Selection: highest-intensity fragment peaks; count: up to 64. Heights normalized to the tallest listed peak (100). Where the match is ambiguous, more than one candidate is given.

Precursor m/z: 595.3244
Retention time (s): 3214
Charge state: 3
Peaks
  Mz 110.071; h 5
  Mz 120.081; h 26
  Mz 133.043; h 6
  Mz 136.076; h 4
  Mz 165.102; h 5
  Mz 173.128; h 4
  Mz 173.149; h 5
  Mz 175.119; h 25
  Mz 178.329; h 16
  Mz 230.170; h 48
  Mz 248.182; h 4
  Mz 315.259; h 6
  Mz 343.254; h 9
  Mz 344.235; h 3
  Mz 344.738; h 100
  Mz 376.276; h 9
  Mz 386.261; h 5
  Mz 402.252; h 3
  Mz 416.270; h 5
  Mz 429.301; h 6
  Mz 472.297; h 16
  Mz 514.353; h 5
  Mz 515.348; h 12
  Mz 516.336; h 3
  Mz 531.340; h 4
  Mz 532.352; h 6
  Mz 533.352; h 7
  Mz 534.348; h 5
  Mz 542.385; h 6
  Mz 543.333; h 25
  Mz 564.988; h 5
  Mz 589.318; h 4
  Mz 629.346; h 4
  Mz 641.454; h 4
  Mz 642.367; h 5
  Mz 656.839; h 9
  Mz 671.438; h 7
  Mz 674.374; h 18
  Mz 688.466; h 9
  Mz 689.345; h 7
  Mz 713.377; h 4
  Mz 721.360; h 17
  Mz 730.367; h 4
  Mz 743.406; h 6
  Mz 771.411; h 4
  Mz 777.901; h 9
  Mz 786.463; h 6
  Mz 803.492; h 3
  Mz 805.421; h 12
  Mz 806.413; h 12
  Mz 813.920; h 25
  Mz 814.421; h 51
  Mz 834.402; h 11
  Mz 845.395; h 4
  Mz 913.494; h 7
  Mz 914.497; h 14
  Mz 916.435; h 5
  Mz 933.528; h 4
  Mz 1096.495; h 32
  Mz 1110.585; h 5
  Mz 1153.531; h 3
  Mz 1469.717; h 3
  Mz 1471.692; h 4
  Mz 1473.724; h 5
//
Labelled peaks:
175.119,y1+
688.466,y4+
344.738,y4++
803.492,y5+
402.252,y5++
1110.585,y7+
656.839,y9++
721.360,y10++
343.254,b1+
472.297,b2+
543.333,b3+
674.374,b4+
834.402,b5+
1096.495,b7+
1153.531,b8+
805.421,b10++
671.438,y4-NH3+
786.463,y5-NH3+
933.528,y6-NH3+
315.259,a1+
806.413,a5+
589.318,precursor-H2O+++
514.353,internal GVK(+229.16)
120.081,imm(F)
133.043,imm(C(cam))
230.170,cleaved tag
ID: (+229.16)-LEAMC(+57.02)FDGVK(+229.16)R [high, 99%]
Molecular formula: C72[13C]8H132N18[15N]2O21S2
Theoretical neutral mass: 1782.9526 Da
Error: -0.7 ppm
Matched intensity: 60%
Bonds covered: 9 of 10
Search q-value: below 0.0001
Taxon: Homo sapiens
Precursor neutral mass: 1782.951 Da
Order taken from the database: V9-K10

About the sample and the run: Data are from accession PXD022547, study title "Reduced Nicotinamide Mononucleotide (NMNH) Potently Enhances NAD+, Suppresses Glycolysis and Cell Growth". The sample analysed here came from Homo sapiens. The sample: material: cultured cells. The proteins were cleaved with trypsin. The instrument was Orbitrap Fusion Lumos, and the fragmentation method was HCD.